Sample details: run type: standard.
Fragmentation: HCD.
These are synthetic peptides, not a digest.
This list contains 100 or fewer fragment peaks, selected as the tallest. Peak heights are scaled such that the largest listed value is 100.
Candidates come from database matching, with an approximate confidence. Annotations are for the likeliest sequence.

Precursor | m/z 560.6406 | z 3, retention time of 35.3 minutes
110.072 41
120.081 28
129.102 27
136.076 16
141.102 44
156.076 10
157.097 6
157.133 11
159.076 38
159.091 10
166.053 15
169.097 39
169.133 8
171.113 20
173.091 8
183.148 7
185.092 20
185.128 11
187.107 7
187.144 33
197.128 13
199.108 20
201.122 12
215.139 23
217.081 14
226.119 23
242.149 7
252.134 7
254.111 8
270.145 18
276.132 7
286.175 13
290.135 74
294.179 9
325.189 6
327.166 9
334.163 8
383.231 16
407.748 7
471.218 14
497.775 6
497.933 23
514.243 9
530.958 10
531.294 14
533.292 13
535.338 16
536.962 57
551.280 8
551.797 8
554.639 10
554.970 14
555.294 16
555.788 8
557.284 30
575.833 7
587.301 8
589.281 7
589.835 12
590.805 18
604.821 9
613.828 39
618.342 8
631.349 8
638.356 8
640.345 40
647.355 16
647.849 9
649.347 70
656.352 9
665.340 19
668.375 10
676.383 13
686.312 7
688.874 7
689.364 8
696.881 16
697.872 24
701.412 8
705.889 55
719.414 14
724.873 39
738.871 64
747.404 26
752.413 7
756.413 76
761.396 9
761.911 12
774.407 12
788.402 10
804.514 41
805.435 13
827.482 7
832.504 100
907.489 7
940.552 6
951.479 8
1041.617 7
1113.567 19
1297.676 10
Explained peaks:
  334.163 y3 +TDV
  471.218 y4 +H
  686.312 y6 +SQ
  1113.567 y10
  557.284 y10²⁺
  613.828 y11²⁺ +L
  1297.676 y12 +A
  649.347 y12²⁺
  705.889 y13²⁺ +L
  756.413 y14²⁺ +T
  536.962 y15³⁺ +P
  169.097 b2 +AP
  270.145 b3 +T
  383.231 b4 +L
  604.821 y11-H2O²⁺
  640.345 y12-H2O²⁺
  696.881 y13-H2O²⁺
  747.404 y14-H2O²⁺
  252.134 b3-H2O
  141.102 a2
  242.149 a3
  554.639 prec-H2O³⁺
  554.970 prec-NH3³⁺
  286.175 int(TLA)
  110.072 immonium H
Best match: APTLALGTRLSQHTDV
Match probability: 99%
Measured neutral mass: 1678.900 Da
Order not shown by the fragments: G7-L10, S11-Q12, T14-V16